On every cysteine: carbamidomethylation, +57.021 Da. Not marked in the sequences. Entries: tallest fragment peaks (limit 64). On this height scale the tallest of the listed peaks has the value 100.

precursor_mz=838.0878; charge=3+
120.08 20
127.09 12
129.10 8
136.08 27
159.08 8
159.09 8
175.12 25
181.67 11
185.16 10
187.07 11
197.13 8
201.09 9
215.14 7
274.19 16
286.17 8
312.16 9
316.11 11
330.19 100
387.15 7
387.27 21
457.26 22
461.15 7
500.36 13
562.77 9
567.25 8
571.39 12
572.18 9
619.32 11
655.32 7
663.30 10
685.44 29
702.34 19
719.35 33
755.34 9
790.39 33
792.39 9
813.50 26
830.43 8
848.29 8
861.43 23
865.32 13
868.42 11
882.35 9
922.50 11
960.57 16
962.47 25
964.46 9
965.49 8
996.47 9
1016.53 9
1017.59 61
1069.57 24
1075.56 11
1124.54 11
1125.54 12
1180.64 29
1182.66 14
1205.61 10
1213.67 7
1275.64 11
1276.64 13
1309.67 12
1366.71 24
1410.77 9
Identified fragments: 175.12 -> y1; 274.19 -> y2; 387.27 -> y3; 562.77 -> b10²⁺; 567.25 -> b5; 619.32 -> b11²⁺; 719.35 -> y6; 755.34 -> b7; 790.39 -> y7; 861.43 -> y8; 868.42 -> b8; 962.47 -> y9; 996.47 -> b9; 1075.56 -> y10; 1124.54 -> b10; 1125.54 -> b10 M+1; 1275.64 -> y12; 1276.64 -> y12 M+1
Possible identities:
- THDVNSTLQQIAELTAAGCDIVR (confidence 0.99)
Backbone bonds with an ion: 14 of 22; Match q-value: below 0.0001; From protein: 4-hydroxy-3-methylbut-2-en-1-yl diphosphate synthase (flavodoxin) (ispG, P9WKG3); Residues: 47-69; Precursor neutral mass: 2511.242 Da; Residues the ladder does not order: T1-N5, S6-T7, A12-E13, G18-D20

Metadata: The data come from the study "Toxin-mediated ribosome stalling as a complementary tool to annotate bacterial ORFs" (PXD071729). The biological material was derived from Mycobacterium tuberculosis H37Rv. enzyme=trypsin. The experiment used Orbitrap Eclipse as its mass spectrometer.